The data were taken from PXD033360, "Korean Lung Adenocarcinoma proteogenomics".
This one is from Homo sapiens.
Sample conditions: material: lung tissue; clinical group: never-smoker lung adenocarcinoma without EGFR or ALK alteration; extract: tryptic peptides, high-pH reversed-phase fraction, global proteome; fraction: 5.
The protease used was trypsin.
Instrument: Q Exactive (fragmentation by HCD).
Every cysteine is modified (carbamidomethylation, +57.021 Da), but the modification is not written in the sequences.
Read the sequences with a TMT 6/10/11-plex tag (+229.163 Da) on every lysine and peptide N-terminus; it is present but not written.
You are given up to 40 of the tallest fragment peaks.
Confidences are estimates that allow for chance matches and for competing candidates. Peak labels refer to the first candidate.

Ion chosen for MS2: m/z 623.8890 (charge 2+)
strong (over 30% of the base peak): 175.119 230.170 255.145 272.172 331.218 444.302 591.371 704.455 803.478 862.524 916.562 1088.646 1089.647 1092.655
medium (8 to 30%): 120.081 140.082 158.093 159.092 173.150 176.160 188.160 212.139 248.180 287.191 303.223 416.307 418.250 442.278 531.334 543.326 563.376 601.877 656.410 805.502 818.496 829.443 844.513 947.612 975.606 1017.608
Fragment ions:
  175.119 y1
  272.172 y2
  442.278 y4
  543.326 y5
  656.410 y6
  803.478 y7
  916.562 y8
  331.218 b1
  444.302 b2
  591.371 b3
  704.455 b4
  805.502 b5
  862.524 b6
  975.606 b7
  158.093 y1-NH3
  255.145 y2-NH3
  844.513 b6-H2O
  303.223 a1
  416.307 a2
  563.376 a3
  947.612 a7
  120.081 imm. F
  230.170 cleaved tag
Peptide: TLFITGLPR (very high)
Mods: only the fixed ones
Error: -1.1 ppm
Protein match: Mechanosensitive cation channel TMEM63A (TMEM63A, O94886)
Residues: 229-237
Protein's organism: Homo sapiens
Stretches of unproven order: none